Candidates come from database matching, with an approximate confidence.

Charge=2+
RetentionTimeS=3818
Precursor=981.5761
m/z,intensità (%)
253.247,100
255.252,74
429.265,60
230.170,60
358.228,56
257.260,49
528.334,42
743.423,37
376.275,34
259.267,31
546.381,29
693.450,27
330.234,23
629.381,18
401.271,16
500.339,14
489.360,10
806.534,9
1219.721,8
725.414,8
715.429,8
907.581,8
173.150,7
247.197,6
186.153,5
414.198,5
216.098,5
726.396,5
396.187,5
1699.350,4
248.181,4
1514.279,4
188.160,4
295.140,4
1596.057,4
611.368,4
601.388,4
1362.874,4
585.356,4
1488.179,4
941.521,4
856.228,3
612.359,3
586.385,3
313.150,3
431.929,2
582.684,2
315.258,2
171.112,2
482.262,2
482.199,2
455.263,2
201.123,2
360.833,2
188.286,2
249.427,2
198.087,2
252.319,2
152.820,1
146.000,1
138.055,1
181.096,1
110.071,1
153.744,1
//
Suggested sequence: [+229.1629]-QAVTNPTNTLFGIK[+229.1629]
Probability correct: 99%
Could also be: none close
Formula: C83[13C]8H150N20[15N]2O25 | Precursor mass error: +1.3 ppm | Share of listed intensity explained: 60% | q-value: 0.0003 | From protein: Heat shock 70 kDa protein, mitochondrial (KIW84_015644, A0A9D5H182) | Position in protein: 110-123 | Species: Pisum sativum | Measured neutral mass: 1961.138 Da | Order not shown by the fragments: P6-T7
Fragment matches:
- internal-AV, 171.112
- internal-TN-H2O, 198.087
- internal-VT, 201.123
- internal-TN, 216.098
- tag ion, 230.170
- internal-TNP-H2O, 295.140
- internal-TNP, 313.150
- a1, 330.234
- b1, 358.228
- y1, 376.275
- a2, 401.271
- internal-TNPT, 414.198
- b2, 429.265
- y2, 489.360
- a3, 500.339
- b3, 528.334
- y3, 546.381
- a4, 601.388
- b4-H2O, 611.368
- b4-NH3, 612.359
- b4, 629.381
- y4, 693.450
- a5, 715.429
- b5-H2O, 725.414
- b5-NH3, 726.396
- b5, 743.423
- y5, 806.534
- y6, 907.581
- b7, 941.521
- y9, 1219.721

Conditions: The origin of the sample is Lathyrus oleraceus subsp. oleraceus. Experimental condition: material: seed protein isolate. Proteolytic enzyme: trypsin. The mass spectrometer used for acquisition was Q Exactive.